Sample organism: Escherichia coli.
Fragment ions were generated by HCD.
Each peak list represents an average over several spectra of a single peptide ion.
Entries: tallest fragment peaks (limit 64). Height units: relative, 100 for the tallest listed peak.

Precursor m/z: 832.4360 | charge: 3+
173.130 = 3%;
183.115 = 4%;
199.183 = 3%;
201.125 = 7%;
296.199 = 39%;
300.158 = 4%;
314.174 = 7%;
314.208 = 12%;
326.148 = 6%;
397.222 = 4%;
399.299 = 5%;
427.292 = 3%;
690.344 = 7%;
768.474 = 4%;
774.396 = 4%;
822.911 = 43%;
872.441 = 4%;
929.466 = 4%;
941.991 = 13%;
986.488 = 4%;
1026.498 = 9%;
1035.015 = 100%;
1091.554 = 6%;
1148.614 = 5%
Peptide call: VTIIPNNVPPHRPQPEANSMQR (90%)
Modifications: none
Elemental formula: C107H175N35O32S
Ion assignments: 822.911 (y14^2), 872.441 (y15^2), 929.466 (y16^2), 986.488 (y17^2), 1035.015 (y18^2), 1091.554 (y19^2), 201.125 (b2), 314.208 (b3), 427.292 (b4), 1026.498 (y18-17^2), 183.115 (b2-18), 296.199 (b3-18), 173.130 (a2), 399.299 (a4), 326.148 (internal PNN)